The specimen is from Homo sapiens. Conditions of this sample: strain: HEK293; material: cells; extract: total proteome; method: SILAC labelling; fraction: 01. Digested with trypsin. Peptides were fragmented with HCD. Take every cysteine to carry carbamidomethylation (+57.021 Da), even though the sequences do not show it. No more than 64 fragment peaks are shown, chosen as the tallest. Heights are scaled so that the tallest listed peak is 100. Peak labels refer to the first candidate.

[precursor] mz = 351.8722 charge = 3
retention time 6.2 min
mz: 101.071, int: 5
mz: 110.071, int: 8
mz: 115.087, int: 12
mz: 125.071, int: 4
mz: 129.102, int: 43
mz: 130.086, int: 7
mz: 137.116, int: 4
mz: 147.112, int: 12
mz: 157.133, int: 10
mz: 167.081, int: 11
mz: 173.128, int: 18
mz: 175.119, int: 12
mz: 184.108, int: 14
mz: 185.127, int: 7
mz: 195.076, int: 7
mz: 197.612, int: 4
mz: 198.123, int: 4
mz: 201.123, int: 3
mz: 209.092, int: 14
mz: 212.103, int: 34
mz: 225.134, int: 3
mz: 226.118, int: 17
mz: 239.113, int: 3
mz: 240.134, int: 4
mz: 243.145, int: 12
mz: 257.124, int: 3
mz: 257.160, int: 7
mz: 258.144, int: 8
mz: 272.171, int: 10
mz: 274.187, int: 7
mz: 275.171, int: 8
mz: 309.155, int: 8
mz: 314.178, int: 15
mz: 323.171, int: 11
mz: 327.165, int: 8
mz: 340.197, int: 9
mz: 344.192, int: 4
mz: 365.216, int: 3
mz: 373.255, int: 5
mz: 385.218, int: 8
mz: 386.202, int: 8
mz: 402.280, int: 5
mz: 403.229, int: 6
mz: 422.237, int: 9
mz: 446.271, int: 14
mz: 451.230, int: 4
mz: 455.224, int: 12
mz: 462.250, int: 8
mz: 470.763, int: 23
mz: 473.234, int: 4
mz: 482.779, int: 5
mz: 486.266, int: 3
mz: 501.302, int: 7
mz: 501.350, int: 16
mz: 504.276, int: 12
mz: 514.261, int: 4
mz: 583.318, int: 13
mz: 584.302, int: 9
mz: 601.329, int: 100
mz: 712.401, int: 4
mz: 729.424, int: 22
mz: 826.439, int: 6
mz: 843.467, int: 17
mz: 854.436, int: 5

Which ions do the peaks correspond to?
147.112	y1+
275.171	y2+
403.229	y3+
504.276	y4+
601.329	y5+
729.424	y6+
365.216	y6++
843.467	y7+
422.237	y7++
470.763	y8++
314.178	y8+++
129.102	y1-H2O+
130.086	y1-NH3+
257.160	y2-H2O+
258.144	y2-NH3+
385.218	y3-H2O+
386.202	y3-NH3+
486.266	y4-H2O+
583.318	y5-H2O+
584.302	y5-NH3+
712.401	y6-NH3+
826.439	y7-NH3+
462.250	y8-NH3++
309.155	internal PTQ-H2O
327.165	internal PTQ
340.197	internal PNK
455.224	internal PTQQ
101.071	imm(Q)

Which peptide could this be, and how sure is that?
IPNKPTQQK (0.99)